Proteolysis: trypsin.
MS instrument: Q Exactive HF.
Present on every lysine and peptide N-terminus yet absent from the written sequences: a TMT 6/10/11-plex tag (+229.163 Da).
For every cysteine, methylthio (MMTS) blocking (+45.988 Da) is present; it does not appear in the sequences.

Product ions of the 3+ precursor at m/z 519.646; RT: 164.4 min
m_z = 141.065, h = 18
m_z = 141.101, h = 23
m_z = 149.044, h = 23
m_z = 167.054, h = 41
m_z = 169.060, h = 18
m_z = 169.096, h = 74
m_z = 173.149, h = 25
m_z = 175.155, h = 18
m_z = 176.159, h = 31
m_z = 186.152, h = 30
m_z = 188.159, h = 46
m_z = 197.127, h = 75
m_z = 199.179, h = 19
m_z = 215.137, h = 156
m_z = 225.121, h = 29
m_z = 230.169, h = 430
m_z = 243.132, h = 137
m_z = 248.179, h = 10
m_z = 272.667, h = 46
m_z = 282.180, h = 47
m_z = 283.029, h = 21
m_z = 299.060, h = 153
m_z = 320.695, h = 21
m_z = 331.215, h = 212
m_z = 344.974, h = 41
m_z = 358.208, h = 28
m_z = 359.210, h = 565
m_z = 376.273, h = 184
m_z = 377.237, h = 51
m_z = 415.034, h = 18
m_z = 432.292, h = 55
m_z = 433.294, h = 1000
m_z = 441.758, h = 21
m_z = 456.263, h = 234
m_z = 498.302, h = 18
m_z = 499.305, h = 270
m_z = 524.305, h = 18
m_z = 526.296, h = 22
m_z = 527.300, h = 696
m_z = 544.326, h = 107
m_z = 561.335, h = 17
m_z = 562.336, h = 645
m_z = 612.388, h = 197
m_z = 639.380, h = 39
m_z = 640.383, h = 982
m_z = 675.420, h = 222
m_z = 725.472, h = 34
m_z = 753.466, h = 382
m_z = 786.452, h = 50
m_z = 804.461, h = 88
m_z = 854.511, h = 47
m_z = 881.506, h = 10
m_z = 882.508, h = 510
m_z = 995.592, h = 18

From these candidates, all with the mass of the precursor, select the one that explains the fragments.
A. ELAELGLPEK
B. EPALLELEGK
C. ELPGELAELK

Candidate B: EPALLELEGK. Compare the matched b and y ions: 2 for A, 12 for B and 2 for C.

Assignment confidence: confident, 99%
Labelled peaks: 376.273 y(1), 433.294 y(2), 562.336 y(3), 675.420 y(4), 804.461 y(5), 359.210 b(1), 456.263 b(2), 527.300 b(3), 640.383 b(4), 753.466 b(5), 882.508 b(6), 995.592 b(7), 544.326 y(3)-18, 272.667 y(3)-18^2, 786.452 y(5)-18, 331.215 a(1), 499.305 a(3), 612.388 a(4), 725.472 a(5), 854.511 a(6), 141.101 int PA-28, 169.096 int PA, 215.137 int LE-28, 225.121 int LE-18, 243.132 int LE, 282.180 int PAL, 524.305 int PALLE, 230.169 tag ion